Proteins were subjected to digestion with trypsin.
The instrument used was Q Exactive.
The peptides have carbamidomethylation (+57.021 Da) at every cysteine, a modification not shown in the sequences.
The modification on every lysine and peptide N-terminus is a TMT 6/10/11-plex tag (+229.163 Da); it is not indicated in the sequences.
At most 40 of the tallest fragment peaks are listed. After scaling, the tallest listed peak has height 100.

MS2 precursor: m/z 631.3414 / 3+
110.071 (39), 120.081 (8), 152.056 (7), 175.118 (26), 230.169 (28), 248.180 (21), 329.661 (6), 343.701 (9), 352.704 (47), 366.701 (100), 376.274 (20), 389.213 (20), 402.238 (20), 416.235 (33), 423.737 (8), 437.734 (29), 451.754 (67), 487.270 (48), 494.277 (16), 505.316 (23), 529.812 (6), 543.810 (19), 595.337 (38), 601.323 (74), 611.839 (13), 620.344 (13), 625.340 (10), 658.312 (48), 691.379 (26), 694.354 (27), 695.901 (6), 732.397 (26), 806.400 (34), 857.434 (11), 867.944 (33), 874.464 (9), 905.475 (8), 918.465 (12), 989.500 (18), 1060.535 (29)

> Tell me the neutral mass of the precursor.
1891.002 Da = 3 × (m/z − 1.00728).

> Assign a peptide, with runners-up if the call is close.
ERVMEIVDADEK
Chance of being right: 98%

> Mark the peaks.
y(1) = 376.274; y(2) = 505.316; y(3) = 620.344; y(4) = 691.379; y(5) = 806.400; y(6) = 905.475; b(5) = 874.464; b(5)²⁺ = 437.734; b(6)²⁺ = 494.277; b(7)²⁺ = 543.810; b(8)²⁺ = 601.323; b(10)²⁺ = 694.354; b(5)-NH3 = 857.434; prec-H2O³⁺ = 625.340; tag ion = 230.169
Probable co-eluting peptide: HLDHVAALFPGDVDR (3+), giving y(1) = 175.118; y(3) = 389.213; b(3) = 595.337; y(6) = 658.312; b(4) = 732.397; y(8) = 918.465; y(9) = 989.500; y(10) = 1060.535